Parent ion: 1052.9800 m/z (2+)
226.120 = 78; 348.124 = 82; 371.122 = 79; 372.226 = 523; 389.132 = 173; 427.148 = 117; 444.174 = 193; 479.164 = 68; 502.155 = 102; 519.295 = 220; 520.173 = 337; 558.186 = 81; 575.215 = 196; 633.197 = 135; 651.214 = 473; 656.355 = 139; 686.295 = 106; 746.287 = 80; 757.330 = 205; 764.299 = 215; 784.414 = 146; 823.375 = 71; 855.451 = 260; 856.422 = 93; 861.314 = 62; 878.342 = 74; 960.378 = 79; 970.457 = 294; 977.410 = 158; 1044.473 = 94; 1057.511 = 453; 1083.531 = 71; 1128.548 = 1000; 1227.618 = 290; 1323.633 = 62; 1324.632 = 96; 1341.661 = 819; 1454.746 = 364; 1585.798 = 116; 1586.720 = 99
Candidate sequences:
1. GDTDMMINVASDAGAHFPQK (prob. 99%)
Modifications: none
Calculated monoisotopic mass: 2103.9354 Da
Error: +4.8 ppm
Explained intensity: 78%
Precursor neutral mass: 2103.945 Da
Residues the ladder does not order: G1-D4, S11-D12, G14-A15, P18-K20
Annotated peaks:
1128.548  y11
1341.661  y13
372.226  y3
651.214  b6
1057.511  y10
1454.746  y14
520.173  b5
1227.618  y12
855.451  y8
519.295  y4
764.299  b7
389.132  b4
977.410  b9
784.414  y7
656.355  y5
1585.798  y15
1324.632  y13-NH3
1044.473  precursor-NH3++
348.124  int TDM
746.287  b7-H2O
960.378  b9-NH3
371.122  b4-H2O
226.120  int PQ
878.342  b8
479.164  int TDMM
861.314  b8-NH3

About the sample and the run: The study covers Nitratidesulfovibrio vulgaris str. Hildenborough and Methanococcus maripaludis S2. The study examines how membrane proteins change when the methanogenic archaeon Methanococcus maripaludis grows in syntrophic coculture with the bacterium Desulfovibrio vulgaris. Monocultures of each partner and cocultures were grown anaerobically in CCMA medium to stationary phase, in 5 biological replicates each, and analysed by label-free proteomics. The sample: material: whole cells; medium: CCMA medium, anaerobic, 37 °C; time: stationary phase. Protease for the digest: trypsin. Data were collected with HCD fragmentation on Orbitrap Exploris 480.